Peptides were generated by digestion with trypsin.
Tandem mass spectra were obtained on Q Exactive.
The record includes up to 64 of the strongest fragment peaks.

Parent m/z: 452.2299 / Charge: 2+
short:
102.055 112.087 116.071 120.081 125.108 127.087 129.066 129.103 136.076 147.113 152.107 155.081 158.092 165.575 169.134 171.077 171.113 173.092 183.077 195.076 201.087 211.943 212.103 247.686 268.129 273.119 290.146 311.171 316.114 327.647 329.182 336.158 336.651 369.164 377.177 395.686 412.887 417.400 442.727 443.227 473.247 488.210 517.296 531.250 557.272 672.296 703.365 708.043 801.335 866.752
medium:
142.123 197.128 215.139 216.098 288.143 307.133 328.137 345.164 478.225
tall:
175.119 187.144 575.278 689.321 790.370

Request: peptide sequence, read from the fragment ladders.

Given a precursor m/z of 452.2299 and a charge of 2+, the neutral mass equals 902.445 Da.

y-ion series, C-terminus onward, starting at 19.018 (water plus a proton):
y1 175.119: +156.101 = R
y2 290.146: +115.027 = D
y3 377.177: +87.031 = S
y4 478.225: +101.048 = T
y5 575.278: +97.053 = P
y6 689.321: +114.043 = N
y7 790.370: +101.049 = T
From the final y ion to the full peptide (MH+): 113.08 = L/I

With a proton (1.007) as the starting point, the b ladder from the N-terminus reads:
b2 215.139: +214.132 = tentatively L/I + T, order unknown
b3 329.182: +114.043 = N

The peptide that matches is ITNPTSDR, with a calculated mass of 902.446 Da. The steps do not tell L from I, so the letters chosen there are not shown by the ladders.

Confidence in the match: high
Annotated peaks: 175.119 y1, 290.146 y2, 377.177 y3, 478.225 y4, 575.278 y5, 288.143 y5 2+, 689.321 y6, 345.164 y6 2+, 790.370 y7, 395.686 y7 2+, 215.139 b2, 329.182 b3, 158.092 y1-NH3, 273.119 y2-NH3, 557.272 y5-H2O, 672.296 y6-NH3, 336.158 y6-H2O 2+, 336.651 y6-NH3 2+, 197.128 b2-H2O, 311.171 b3-H2O, 187.144 a2, 443.227 parent-H2O 2+, 212.103 int. NP, 216.098 int. TN, 112.087 imm. R-NH3